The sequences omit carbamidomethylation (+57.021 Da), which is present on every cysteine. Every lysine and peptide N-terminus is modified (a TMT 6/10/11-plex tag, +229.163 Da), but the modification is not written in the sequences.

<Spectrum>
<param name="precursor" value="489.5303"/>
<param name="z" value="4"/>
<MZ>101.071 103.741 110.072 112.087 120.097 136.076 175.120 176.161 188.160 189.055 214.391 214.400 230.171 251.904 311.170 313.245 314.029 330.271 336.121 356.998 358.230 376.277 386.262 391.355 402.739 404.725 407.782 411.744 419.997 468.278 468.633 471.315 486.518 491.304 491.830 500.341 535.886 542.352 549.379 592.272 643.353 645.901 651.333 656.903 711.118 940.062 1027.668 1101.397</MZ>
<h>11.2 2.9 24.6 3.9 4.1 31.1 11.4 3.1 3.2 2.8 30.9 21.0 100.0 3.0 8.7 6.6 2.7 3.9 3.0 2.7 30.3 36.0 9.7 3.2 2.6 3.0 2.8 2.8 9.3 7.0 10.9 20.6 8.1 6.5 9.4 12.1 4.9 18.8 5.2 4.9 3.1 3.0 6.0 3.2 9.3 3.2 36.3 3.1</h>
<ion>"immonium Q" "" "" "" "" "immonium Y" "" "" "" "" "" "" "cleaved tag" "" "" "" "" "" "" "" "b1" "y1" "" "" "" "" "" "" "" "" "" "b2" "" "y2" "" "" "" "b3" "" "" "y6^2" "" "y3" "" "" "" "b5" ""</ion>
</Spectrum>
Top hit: QLAQKYNCDK (high, 99%)
Formula: C77[13C]12H146N19[15N]3O24S
Calculated mass: 1954.0915 Da
Mass error: +0.3 ppm
Intensity explained: 54%
Bonds covered: 8 of 9
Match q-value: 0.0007
From protein: Ubiquitin-ribosomal protein eL40 fusion protein (UBA52, P62987)
Protein's organism: Homo sapiens
Observed mass: 1954.092 Da
Residues whose order the peaks leave open: Y6-N7

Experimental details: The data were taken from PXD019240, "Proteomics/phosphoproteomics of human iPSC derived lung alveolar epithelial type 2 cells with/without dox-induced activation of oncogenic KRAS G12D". The sample derives from Homo sapiens. Enzyme: trypsin. Measured on Q Exactive HF-X. Peaks come from MaxQuant's processed lists, in which most multiply charged fragments are given as 1+.